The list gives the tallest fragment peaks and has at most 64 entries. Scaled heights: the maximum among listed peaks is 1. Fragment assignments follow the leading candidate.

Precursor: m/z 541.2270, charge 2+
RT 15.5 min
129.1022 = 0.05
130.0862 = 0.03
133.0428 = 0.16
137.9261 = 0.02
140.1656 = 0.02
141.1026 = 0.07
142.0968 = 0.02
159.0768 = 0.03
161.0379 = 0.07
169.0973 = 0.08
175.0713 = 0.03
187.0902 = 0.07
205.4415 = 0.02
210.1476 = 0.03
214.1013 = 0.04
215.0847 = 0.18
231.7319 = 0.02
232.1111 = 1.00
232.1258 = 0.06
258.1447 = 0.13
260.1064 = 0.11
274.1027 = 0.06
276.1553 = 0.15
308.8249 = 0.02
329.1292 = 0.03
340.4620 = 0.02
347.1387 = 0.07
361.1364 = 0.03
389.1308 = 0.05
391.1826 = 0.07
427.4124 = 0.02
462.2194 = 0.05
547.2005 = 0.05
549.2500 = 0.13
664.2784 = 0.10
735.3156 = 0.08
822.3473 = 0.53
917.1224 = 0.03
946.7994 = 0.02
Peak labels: y2+ 276.16, y3+ 391.18, y4+ 462.22, y5+ 549.25, y6+ 664.28, y7+ 735.32, y8+ 822.35, b2+ 260.11, b3+ 347.14, y1-H2O+ 129.10, y1-NH3+ 130.09, y2-H2O+ 258.14, b3-H2O+ 329.13, a1+ 133.04, a2+ 232.11, int SA 159.08, int SAD 274.10, int SADS 361.14, int DSAD 389.13
Interpretation: C(+57.02)VSADSADEK
ID confidence: 99%
Modified residues: carbamidomethylation on C1
Explained intensity: 76%
Source protein: Golgi-specific brefeldin A-resistance guanine nucleotide exchange factor 1 (LOC113503891, A0A7E5WNB1)
Protein's organism: Trichoplusia ni
Order taken from the database: C1-V2, E9-K10

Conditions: Species: Trichoplusia ni. Sample conditions: strain: High Five cells; material: purified recombinant human UBR4/KCMF1/CALM1 complex with copurified insect proteins; extract: HisTrap affinity and size-exclusion purification. The digesting enzyme was trypsin. Acquired on Orbitrap Exploris 480 with HCD.